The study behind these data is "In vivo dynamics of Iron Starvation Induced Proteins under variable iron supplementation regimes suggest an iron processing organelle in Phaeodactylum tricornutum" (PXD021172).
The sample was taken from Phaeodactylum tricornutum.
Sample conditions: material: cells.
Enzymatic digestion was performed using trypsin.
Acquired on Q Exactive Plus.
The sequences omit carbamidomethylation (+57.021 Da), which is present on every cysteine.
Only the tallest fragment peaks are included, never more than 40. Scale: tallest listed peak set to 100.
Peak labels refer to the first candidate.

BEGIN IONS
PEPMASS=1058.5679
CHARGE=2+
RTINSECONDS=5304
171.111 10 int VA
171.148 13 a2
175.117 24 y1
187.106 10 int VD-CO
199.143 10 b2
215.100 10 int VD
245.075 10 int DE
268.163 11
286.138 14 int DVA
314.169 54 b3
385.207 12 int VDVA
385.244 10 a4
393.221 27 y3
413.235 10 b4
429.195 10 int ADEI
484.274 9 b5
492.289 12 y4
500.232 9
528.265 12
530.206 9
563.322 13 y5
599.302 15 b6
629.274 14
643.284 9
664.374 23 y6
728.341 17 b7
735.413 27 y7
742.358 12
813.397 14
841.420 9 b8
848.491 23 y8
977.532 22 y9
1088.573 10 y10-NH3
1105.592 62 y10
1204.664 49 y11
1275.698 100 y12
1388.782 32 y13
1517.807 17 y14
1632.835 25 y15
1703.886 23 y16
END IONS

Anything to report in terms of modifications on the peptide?
No modification to report.

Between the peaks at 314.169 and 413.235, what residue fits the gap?
Peak-to-peak difference 99.066; matches valine (V), residue mass 99.068.

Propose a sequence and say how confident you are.
1. VVDVADEIAVQELATAVFAR, probability 99%